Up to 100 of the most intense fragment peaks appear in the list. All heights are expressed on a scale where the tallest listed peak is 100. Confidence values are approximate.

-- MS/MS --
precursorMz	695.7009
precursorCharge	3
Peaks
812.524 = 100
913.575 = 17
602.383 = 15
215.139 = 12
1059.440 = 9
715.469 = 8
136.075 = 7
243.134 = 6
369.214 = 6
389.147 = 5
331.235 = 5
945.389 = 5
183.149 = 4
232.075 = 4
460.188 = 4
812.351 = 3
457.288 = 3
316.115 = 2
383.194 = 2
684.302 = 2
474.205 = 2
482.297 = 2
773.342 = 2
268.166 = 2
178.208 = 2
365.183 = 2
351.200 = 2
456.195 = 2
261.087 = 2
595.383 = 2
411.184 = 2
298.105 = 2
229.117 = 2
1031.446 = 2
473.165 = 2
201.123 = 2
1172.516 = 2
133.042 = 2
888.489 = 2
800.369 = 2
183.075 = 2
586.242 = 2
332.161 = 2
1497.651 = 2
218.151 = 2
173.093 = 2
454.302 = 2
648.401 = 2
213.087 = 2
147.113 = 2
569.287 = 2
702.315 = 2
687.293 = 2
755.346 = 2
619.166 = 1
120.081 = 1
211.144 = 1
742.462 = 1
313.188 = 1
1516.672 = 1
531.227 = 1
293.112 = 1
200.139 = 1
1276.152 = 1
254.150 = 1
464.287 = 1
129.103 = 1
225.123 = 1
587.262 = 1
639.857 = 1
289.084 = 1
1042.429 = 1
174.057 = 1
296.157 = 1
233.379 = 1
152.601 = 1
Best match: ELAC(+57.02)LDAGDNLTPLGTILAK
Estimated confidence: firm, 99%
Runners-up: none found
Chemical formula: C90H153N23O31S; Calculated monoisotopic mass: 2084.0824 Da; Error: -0.7 ppm; Explained intensity: 78%; Cleavages seen: 13 of 19; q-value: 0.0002; Measured neutral mass: 2084.081 Da
Assignments: 129.103 y1-H2O+, 133.042 imm(C(cam)), 147.113 y1+, 183.149 int PL-CO, 200.139 y2-H2O+, 201.123 y2-NH3+, 211.144 int PL, 215.139 a2+, 218.151 y2+, 225.123 b2-H2O+, 229.117 int LD, 232.075 int AC(+57.02), 243.134 b2+, 268.166 int PLG, 296.157 b3-H2O+, 331.235 y3+, 369.214 int TPLG, 389.147 int C(+57.02)LD, 456.195 b4-H2O+, 457.288 y9++, 460.188 int AC(+57.02)LD, 474.205 b4+, 482.297 int PLGTI, 595.383 int PLGTIL, 602.383 y6+, 684.302 b6-H2O+, 702.315 b6+, 715.469 y7+, 755.346 b7-H2O+, 773.342 b7+, 812.351 b8-H2O+, 812.524 y8+, 913.575 y9+, 945.389 b9+, 1031.446 a10+, 1042.429 b10-NH3+, 1059.440 b10+, 1172.516 b11+

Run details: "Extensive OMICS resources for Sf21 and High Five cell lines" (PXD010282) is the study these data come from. The study covers Spodoptera frugiperda and Trichoplusia ni. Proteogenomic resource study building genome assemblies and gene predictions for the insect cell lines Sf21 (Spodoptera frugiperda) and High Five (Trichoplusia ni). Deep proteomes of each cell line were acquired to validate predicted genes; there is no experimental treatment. Conditions of this sample: strain: High Five; material: cells; extract: tryptic peptides, high pH reversed-phase prefractionated; method: MaxQuant Andromeda peak list, HCD FTMS. The digest was prepared with trypsin. These are deconvoluted peaks, so an ion of higher charge, the precursor included, can appear at its 1+ m/z.